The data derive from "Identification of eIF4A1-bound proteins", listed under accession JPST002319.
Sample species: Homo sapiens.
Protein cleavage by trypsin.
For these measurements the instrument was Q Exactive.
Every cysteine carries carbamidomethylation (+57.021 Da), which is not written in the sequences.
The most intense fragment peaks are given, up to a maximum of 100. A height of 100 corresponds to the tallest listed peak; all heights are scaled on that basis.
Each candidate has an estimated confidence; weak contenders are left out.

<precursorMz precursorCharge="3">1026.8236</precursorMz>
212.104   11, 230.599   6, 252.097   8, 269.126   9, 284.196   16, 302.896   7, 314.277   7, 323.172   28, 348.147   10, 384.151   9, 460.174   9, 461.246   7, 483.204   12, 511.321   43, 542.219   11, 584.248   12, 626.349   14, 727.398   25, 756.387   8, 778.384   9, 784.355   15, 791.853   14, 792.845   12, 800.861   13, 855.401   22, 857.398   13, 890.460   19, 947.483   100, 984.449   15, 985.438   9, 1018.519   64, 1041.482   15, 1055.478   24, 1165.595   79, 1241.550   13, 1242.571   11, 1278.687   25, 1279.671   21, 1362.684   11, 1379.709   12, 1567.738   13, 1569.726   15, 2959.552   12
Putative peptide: AEPPQCTSLAWSADGQTLFAGYTDNLVR(+10)
Assignment confidence: 0.90
Mods: a heavy SILAC label on R28
Monoisotopic mass: 3077.4428 Da
Precursor error: +2.0 ppm
Matched intensity: 63%
Backbone bonds with an ion: 13 of 27
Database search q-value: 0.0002
From protein: Small ribosomal subunit protein RACK1 (RACK1, P63244)
Species: Homo sapiens
Stretches of unproven order: A1-L9, S12-Q16, N25-L26, V27-R28
Assignments:
947.483  y8
1165.595  y10
1018.519  y9
511.321  y4
323.172  int(PPQ)
1278.687  y11
727.398  y6
1055.478  b10
890.460  y7
284.196  y2
984.449  b9
626.349  y5
1241.550  b11
584.248  int(PPQCT)
483.204  int(PPQC)
1379.709  y12
1362.684  y12-NH3